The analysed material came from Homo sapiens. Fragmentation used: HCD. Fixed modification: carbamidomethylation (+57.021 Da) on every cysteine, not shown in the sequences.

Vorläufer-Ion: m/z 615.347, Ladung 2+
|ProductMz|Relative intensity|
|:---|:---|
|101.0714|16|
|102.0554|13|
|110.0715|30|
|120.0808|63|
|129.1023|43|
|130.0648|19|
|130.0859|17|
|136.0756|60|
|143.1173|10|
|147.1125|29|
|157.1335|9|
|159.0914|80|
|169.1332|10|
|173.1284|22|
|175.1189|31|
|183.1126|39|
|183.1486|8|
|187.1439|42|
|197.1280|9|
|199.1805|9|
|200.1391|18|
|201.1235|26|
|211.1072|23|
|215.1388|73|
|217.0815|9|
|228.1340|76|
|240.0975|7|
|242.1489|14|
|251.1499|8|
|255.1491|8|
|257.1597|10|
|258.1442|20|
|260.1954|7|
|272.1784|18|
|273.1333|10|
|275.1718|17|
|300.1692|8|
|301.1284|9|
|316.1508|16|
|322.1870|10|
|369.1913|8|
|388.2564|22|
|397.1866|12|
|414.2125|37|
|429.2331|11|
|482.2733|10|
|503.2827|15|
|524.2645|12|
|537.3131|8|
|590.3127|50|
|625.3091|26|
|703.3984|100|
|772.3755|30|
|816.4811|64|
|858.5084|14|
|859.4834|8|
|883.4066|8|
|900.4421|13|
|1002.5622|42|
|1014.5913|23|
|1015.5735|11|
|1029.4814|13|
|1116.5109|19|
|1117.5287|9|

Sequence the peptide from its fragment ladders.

The precursor appears at m/z 615.347 with charge 2+; its neutral mass is 1228.679 Da.

y series, C-terminal end first, starting from the mass of water plus a proton (19.018):
y1 147.1125: +128.0947 = K
y2 275.1718: +128.0593 = Q
y3 388.2564: +113.0846 = L/I
y4 503.2827: +115.0263 = D
y5 590.3127: +87.0300 = S
y6 703.3984: +113.0857 = L/I
y7 816.4811: +113.0827 = L/I
y8 1002.5622: +186.0811 = W
Subtract the last y ion from the whole peptide (MH+): 227.12 = possibly A + R, or L/I + N, or Q + V

b ions in order from the N-terminus, measured from a proton (1.007):
b2 228.1340: +227.1267 = possibly A + R, or L/I + N, or Q + V
b3 414.2125: +186.0785 = W

From these steps alone: <gap 227.1267>WLLSDLQK. Leu and Ile weigh the same, so both are written L.

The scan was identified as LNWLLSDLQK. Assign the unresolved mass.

227.1267: LN, 227.127 by calculation
The whole peptide comes to 1228.682 Da, against 1228.679 measured.

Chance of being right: 0.99
Peak labels:
ion	m/z
imm(Q)	101.0714
y1-18	129.1023
y1-17	130.0859
y1	147.1125
imm(W)	159.0914
int. LS-28	173.1284
int. LS-18	183.1126
a2	200.1391
int. LS	201.1235
b2-17	211.1072
b2	228.1340
int. LQ	242.1489
y2-18	257.1597
y2-17	258.1442
int. NW-28	273.1333
y2	275.1718
int. WL	300.1692
int. NW	301.1284
int. LSD	316.1508
y3	388.2564
b3-17	397.1866
b3	414.2125
int. LLSD	429.2331
y4	503.2827
y5	590.3127
y6	703.3984
y7	816.4811
y8	1002.5622